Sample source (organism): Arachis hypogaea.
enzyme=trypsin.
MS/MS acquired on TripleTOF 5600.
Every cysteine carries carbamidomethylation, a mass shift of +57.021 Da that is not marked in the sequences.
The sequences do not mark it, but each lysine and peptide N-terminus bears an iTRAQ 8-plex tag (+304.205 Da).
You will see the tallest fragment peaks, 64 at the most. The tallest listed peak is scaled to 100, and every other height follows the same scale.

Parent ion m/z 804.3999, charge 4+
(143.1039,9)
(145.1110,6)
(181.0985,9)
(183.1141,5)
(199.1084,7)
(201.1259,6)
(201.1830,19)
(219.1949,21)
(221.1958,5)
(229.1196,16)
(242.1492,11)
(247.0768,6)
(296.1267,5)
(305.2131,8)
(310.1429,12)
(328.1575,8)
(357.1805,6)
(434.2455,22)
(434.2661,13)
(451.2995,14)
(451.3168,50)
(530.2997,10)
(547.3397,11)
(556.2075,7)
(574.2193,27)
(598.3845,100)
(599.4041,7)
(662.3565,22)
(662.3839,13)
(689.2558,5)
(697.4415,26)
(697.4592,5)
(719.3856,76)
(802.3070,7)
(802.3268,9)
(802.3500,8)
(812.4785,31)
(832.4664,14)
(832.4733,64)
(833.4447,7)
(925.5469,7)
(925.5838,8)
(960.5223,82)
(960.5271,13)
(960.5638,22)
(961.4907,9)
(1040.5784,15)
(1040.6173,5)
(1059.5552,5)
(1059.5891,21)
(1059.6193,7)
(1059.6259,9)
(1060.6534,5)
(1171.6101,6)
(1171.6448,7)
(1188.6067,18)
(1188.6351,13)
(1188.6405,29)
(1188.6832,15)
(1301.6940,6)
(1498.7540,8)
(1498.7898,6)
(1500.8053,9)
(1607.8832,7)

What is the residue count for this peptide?
23 residues long.

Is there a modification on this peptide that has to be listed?
Nope.

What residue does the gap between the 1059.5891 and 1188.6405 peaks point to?
The interval measures 129.0514 and matches glutamate (E), residue mass 129.0426.

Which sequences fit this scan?
ELDGIQVELQATDPTEMDLDVFK
Est. probability: 99%

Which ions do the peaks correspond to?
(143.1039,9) n/a
(145.1110,6) n/a
(181.0985,9) int PT-18
(183.1141,5) n/a
(199.1084,7) int PT
(201.1259,6) int LD-28
(201.1830,19) n/a
(219.1949,21) n/a
(221.1958,5) n/a
(229.1196,16) int LD
(242.1492,11) int IQ
(247.0768,6) int MD
(296.1267,5) n/a
(305.2131,8) intact tag
(310.1429,12) n/a
(328.1575,8) n/a
(357.1805,6) int QVE
(434.2455,22) b1
(434.2661,13) n/a
(451.2995,14) n/a
(451.3168,50) y1
(530.2997,10) n/a
(547.3397,11) b2
(556.2075,7) n/a
(574.2193,27) int PTEMD
(598.3845,100) y2
(599.4041,7) n/a
(662.3565,22) b3
(662.3839,13) n/a
(689.2558,5) n/a
(697.4415,26) n/a
(697.4592,5) y3
(719.3856,76) b4
(802.3070,7) n/a
(802.3268,9) n/a
(802.3500,8) n/a
(812.4785,31) y4
(832.4664,14) n/a
(832.4733,64) b5
(833.4447,7) n/a
(925.5469,7) n/a
(925.5838,8) y5
(960.5223,82) n/a
(960.5271,13) b6
(960.5638,22) n/a
(961.4907,9) n/a
(1040.5784,15) y6
(1040.6173,5) n/a
(1059.5552,5) n/a
(1059.5891,21) b7
(1059.6193,7) n/a
(1059.6259,9) n/a
(1060.6534,5) n/a
(1171.6101,6) b8-17
(1171.6448,7) y7
(1188.6067,18) n/a
(1188.6351,13) n/a
(1188.6405,29) b8
(1188.6832,15) n/a
(1301.6940,6) b9
(1498.7540,8) n/a
(1498.7898,6) y10
(1500.8053,9) b11
(1607.8832,7) n/a

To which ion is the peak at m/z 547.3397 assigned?
The ion observed at m/z 547.3397 is b2. It represents the first 2 residues (EL), charge 1+.

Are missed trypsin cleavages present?
None.

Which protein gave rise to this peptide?
ADF-H domain-containing protein (Ahy_B03g061643, A0A444ZRA0), residues 128 to 150; it is shared, with other genes numbering 1.